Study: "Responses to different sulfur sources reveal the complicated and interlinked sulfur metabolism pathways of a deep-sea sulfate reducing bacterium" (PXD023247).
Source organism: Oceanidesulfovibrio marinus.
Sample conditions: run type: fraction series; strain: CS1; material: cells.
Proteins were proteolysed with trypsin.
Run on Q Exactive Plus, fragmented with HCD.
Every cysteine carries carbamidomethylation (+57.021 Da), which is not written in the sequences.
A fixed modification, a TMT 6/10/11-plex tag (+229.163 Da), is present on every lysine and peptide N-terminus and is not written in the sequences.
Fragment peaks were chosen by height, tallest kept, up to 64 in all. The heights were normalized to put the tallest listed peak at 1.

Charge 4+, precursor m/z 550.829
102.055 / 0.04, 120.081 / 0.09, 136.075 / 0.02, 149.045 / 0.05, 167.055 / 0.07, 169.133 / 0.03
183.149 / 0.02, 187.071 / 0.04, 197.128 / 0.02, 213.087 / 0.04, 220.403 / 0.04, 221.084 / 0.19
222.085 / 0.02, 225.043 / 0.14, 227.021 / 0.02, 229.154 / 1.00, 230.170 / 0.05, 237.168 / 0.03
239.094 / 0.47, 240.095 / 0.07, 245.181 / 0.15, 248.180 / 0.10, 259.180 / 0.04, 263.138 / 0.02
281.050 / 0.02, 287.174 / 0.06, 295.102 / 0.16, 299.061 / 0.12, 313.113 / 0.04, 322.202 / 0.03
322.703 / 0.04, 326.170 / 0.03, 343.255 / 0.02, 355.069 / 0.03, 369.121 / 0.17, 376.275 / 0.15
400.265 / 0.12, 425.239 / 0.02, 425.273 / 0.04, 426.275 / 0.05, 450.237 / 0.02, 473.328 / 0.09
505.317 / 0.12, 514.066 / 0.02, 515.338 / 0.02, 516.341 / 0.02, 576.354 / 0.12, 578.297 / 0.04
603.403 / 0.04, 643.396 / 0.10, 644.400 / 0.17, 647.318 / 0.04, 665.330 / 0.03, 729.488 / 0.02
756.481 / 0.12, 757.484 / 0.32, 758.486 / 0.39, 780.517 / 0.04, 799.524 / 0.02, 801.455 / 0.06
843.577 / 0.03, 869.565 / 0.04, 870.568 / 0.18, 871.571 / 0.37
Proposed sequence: LIETDIPDLVIFEPK
Confidence: 90%
Competing matches: none
Monoisotopic mass: 2199.2808 Da; Intensity explained: 9%; Taxon: Oceanidesulfovibrio marinus; Neutral mass: 2199.287 Da; Residues whose order the peaks leave open: I2-D5, I6-E13
Peak annotations: 376.275 is y1, 473.328 is y2, 237.168 is y2++, 343.255 is b1, 801.455 is b5, 102.055 is imm. E, 120.081 is imm. F, 230.170 is whole tag